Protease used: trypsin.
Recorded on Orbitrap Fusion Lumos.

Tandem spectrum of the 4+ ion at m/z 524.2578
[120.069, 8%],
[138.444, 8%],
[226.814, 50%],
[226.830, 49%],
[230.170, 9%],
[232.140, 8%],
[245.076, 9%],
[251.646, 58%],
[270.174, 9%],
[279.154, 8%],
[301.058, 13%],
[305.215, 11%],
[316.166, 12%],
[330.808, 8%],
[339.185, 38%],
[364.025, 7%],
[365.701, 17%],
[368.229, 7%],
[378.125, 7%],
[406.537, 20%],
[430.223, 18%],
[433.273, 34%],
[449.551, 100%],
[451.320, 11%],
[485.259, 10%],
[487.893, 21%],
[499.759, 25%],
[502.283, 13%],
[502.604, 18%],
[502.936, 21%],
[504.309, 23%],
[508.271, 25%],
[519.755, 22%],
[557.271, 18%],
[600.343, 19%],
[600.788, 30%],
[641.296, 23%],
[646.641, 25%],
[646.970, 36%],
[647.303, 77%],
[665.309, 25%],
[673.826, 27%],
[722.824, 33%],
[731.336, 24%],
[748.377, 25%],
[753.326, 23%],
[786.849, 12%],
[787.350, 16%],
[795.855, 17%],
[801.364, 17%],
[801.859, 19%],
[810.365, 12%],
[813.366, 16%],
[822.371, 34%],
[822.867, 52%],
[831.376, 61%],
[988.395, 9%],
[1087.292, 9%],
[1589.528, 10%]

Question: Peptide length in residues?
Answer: Length: 16 residues.

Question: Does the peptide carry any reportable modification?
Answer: Yes, namely a TMTpro tag on the N-terminus.

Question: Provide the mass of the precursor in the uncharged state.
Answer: 2093.002 Da, which is the difference m/z − 1.00728 multiplied by 4.

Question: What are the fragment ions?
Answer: y2 +GR (232.140), y5 +GGR (502.283), y5^2 (251.646), y6^2 +E (316.166), y7^2 +V (365.701), y8^2 +E (430.223), y9^2 +R (508.271), y9^3 (339.185), y11^3 +SD (406.537), y12^2 +E (673.826), y12^3 (449.551), y13^2 +D (731.336), y13^3 (487.893), y14^2 +E (795.855), y15^2 +A (831.376), b1 +(+304.21)-Q (433.273), b2 +A (504.309), b4 +ED (748.377), y5-NH3 (485.259), y9-NH3^2 (499.759), y10-NH3^2 (557.271), y11-NH3^2 (600.788), y12-NH3^2 (665.309), y13-NH3^2 (722.824), y14-H2O^2 (786.849), y14-NH3^2 (787.350), y15-H2O^2 (822.371), y15-NH3^2 (822.867), prec-H2O^4 (519.755), internal ED (245.076), tag ion (305.215)

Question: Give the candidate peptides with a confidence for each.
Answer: (+304.21)-QAEDESDREVEGGRGR - 99%

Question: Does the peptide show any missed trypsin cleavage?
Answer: The chain stayed uncut after R8 and R14, which makes 2.

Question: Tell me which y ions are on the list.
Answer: y2, y5, y6, y7, y8, y9, y11, y12, y13, y14 and y15.